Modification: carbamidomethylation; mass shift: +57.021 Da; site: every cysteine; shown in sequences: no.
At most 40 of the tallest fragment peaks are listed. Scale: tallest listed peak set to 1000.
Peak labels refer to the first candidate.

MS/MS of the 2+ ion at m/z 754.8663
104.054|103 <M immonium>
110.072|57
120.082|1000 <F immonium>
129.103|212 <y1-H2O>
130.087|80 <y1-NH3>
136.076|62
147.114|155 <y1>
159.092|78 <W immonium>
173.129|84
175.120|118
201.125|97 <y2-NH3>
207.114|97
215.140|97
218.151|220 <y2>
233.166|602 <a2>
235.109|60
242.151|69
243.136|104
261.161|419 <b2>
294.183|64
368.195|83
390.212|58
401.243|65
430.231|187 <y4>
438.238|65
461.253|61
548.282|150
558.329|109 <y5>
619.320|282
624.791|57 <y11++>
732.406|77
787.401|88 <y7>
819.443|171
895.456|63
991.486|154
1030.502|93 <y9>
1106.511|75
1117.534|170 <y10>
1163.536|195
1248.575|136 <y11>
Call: FLMSGWNDKPDAK
Assignment confidence: 99%
Close rivals: none
PTMs: none
Monoisotopic mass: 1507.7129 Da
Precursor error: +3.4 ppm
Bonds covered: 8 of 12
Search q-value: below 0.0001
Source protein: Mannan endo-1,6-alpha-mannosidase (CAALFM_C302140CA, A0A1D8PJF0)
Location: 137-149
Taxon: Candida albicans
Neutral mass: 1507.718 Da
Residues the ladder does not order: F1-L2, G5-W6, N7-D8, P10-D11
Likely co-fragmented peptide: LSFGDGDSIASASQR, 2+, precursor 755.86. Ions: y1 at 175.120, y3 at 390.212, y4 at 461.253, y5 at 548.282, y6 at 619.320, y7 at 732.406, y10 at 991.486, y11 at 1106.511, y12 at 1163.536

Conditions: Source species: Candida albicans. The digestion used trypsin. Mass spectrometer LTQ Orbitrap Elite, fragmentation HCD.